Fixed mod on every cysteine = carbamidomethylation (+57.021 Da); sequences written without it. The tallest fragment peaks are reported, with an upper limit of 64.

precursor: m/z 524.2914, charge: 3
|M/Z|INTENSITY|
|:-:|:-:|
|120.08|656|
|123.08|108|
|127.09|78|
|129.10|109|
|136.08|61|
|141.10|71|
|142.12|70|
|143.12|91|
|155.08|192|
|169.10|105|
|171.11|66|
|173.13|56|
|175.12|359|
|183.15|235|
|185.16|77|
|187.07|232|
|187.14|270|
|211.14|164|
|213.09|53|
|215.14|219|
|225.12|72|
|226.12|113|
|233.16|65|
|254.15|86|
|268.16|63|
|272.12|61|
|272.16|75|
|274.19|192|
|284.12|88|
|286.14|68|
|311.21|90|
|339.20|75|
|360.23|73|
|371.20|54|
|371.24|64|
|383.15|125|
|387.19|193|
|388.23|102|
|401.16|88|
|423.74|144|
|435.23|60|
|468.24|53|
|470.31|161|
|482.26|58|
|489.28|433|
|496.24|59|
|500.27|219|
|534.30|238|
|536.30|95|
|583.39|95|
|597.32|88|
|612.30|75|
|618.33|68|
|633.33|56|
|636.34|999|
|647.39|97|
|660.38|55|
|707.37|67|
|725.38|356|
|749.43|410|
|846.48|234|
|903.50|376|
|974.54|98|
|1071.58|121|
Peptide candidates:
1) ITGLDPAGPLFTNVR [99%]
Mods: none
Precursor mass error: +0.6 ppm
Explained intensity: 76%
Cleavages seen: 12 of 14
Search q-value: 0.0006
Measured neutral mass: 1569.852 Da
Order not shown by the fragments: I1-T2, L4-D5
Identified fragments:
120.08  imm F
127.09  int(GP-CO)
141.10  int(PA-CO)
143.12  int(GL-CO)
155.08  int(GP)
169.10  int(PA)
171.11  int(GL)
175.12  y1
183.15  int(PL-CO)
187.14  a2
211.14  int(PL)
213.09  int(DP)
215.14  b2
226.12  int(PAG)
254.15  b3-H2O
268.16  int(GPL)
272.16  b3
274.19  y2
284.12  int(DPA)
286.14  int(GLD)
339.20  int(AGPL)
371.20  y3-NH3
387.19  int(TGLD)
388.23  y3
423.74  y7++
482.26  b5-H2O
489.28  y4
500.27  b5
536.30  y10++
597.32  b6
618.33  y5-H2O
636.34  y5
707.37  b8-H2O
725.38  b8
749.43  y6
846.48  y7
903.50  y8
974.54  y9
1071.58  y10

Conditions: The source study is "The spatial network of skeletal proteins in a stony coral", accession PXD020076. The biological material was derived from Stylophora pistillata. The sample: material: skeleton (cleaned skeletal powder); treatment: BS3 cross-linking; extract: EDTA-insoluble skeletal organic matrix. The protease here was trypsin. Run on Q Exactive HF.